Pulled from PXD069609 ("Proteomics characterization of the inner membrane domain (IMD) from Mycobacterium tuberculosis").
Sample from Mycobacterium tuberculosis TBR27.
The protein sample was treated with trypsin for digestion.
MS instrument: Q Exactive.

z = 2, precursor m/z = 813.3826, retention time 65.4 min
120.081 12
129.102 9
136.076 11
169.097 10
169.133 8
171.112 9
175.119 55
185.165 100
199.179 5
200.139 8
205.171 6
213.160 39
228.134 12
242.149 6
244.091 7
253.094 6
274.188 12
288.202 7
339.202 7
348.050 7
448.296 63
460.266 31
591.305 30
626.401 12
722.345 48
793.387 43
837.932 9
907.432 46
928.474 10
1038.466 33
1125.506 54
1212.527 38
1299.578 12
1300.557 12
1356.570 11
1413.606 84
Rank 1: VLGGSSSMNAMMWVR
Reliability: 99%
Mods: none | Elemental formula: C68H112N20O20S3 | Calculated mass: 1624.7524 Da | Precursor error: -1.1 ppm | Bond coverage: 13 of 14 | Protein: Uncharacterized GMC-type oxidoreductase Rv1279 (Rv1279, P9WMV5) | Protein positions: 83-97 | Measured neutral mass: 1624.751 Da | Residues whose order the peaks leave open: V1-L2
Peak identities:
171.112 → internal LG
175.119 → y1
185.165 → a2
213.160 → b2
228.134 → internal LGG
274.188 → y2
460.266 → y3
591.305 → y4
722.345 → y5
793.387 → y6
907.432 → y7
1038.466 → y8
1125.506 → y9
1212.527 → y10
1299.578 → y11
1356.570 → y12
1413.606 → y13